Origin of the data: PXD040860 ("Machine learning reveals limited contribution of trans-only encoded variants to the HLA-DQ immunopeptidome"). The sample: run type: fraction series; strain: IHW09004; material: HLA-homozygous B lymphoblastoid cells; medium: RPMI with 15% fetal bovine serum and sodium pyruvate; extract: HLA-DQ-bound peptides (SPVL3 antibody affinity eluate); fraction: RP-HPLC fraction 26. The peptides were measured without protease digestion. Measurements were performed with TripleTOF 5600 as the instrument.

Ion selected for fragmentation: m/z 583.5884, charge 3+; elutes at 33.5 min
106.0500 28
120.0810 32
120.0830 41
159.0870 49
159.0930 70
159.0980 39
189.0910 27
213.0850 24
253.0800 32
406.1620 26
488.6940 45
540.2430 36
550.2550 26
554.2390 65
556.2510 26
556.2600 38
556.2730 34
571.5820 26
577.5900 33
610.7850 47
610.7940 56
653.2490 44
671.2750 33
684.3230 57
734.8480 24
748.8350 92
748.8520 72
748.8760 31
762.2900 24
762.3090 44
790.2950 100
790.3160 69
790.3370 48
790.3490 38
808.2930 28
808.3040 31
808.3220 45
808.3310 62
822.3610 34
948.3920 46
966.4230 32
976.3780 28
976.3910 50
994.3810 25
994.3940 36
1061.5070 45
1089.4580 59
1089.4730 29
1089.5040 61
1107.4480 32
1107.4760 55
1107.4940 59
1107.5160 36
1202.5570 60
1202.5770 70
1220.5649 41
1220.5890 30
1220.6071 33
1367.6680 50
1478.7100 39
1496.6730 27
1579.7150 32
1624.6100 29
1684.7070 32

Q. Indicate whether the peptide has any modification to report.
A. Yes - oxidation on M12.

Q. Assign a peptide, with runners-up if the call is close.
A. {"ESWMHHWLLFEM[Oxidation]S": "confident, 99%"}

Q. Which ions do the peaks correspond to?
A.
106.0500,y1
120.0810,Imm-F
159.0930,Imm-W
189.0910,a2
253.0800,y2
406.1620,int MHH
488.6940,b7-H2O++
554.2390,b8++
577.5900,parent-H2O+++
610.7850,b9++
653.2490,b5-H2O
671.2750,b5
684.3230,b10++
748.8350,b11++
790.3160,b6-H2O
808.3220,b6
822.3610,b12++
976.3910,b7-H2O
994.3940,b7
1089.4730,b8-H2O
1107.4760,b8
1202.5570,b9-H2O
1220.5649,b9
1367.6680,b10
1496.6730,b11
1579.7150,b12-CH4SO

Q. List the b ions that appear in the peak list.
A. b5, b6, b7, b8, b9, b10, b11 and b12.

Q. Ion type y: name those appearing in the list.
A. y1 and y2.

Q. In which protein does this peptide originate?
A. HLA class II histocompatibility antigen gamma chain (CD74, P04233), residues 182 to 194.